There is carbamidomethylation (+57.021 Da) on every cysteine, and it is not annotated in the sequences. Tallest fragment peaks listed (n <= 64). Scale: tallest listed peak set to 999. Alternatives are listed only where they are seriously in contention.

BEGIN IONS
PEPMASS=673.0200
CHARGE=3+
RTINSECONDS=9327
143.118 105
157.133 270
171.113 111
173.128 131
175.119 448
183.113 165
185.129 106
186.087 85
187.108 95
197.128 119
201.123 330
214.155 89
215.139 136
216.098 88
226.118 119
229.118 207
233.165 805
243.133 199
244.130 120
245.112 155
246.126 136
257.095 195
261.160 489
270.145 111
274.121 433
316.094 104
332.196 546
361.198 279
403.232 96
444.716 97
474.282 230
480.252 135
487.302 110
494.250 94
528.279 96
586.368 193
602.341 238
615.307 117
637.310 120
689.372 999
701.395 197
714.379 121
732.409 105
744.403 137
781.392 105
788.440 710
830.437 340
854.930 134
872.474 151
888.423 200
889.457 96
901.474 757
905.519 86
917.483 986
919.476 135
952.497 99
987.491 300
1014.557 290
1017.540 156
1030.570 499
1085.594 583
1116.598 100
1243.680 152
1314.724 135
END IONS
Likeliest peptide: LCSVDKANVLEVSQLWR (very strong, 99%)
Matched intensity: 49%
Bonds covered: 13 of 16
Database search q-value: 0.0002
From protein: 3-isopropylmalate dehydrogenase (leuB, A0A1U7J569)
Protein positions: 189-205
Precursor neutral mass: 2016.038 Da
Residues the ladder does not order: S3-K6
Peak labels: y1 175.119 | int. AN 186.087 | int. SV 187.108 | int. EV-CO 201.123 | int. LE-CO 215.139 | int. SQ 216.098 | int. EV 229.118 | int. LE 243.133 | int. DK 244.130 | a2 246.126 | b2 274.121 | y2 361.198 | b8^2 444.716 | y3 474.282 | b9^2 494.250 | y4 602.341 | y5 689.372 | y6 788.440 | y15^2 872.474 | b8 888.423 | y7 917.483 | y16^2 952.497 | b9 987.491 | y8 1030.570 | y10 1243.680 | y11 1314.724

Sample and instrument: Proteins were subjected to digestion with trypsin. Data were collected with HCD fragmentation on Q Exactive.